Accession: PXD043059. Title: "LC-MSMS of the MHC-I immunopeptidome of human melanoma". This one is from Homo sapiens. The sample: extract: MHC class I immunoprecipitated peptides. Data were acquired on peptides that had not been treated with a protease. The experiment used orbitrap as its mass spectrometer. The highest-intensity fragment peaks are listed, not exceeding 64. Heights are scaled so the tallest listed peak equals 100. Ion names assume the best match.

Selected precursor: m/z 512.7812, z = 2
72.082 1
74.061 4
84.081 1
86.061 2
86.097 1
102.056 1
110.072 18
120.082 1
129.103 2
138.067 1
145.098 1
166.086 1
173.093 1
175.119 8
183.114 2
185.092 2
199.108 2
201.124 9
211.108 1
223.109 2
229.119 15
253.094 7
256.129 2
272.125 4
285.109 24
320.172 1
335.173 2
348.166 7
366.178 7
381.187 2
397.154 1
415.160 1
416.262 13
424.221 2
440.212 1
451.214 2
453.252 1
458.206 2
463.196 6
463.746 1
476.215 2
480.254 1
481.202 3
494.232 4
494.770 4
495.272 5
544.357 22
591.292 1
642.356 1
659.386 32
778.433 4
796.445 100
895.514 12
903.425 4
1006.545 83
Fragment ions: Imm-V 72.082, Imm-K-NH3 84.081, Imm-L/I 86.097, a1 102.056, Imm-H 110.072, y1 175.119, a2 201.124, b2-H2O 211.108, b2 229.119, internal HD 253.094, b3-H2O 348.166, b3 366.178, internal HDK 381.187, y4 416.262, b4-H2O 463.196, internal VHDK 480.254, b4 481.202, y5 544.357, b5-H2O 591.292, y6-NH3 642.356, y6 659.386, y7-H2O 778.433, y7 796.445, y8 895.514
Leading candidate: EVHDKGALR 0.99
Modifications: none | Formula: C43H73N15O14 | Calculated mass: 1023.5461 Da | Precursor error: +1.7 ppm | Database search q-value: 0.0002 | From protein: Schlafen family member 5 (SLFN5, Q08AF3) | Location: 282-290 | Species: Homo sapiens | Observed mass: 1023.548 Da | Order not shown by the fragments: G6-L8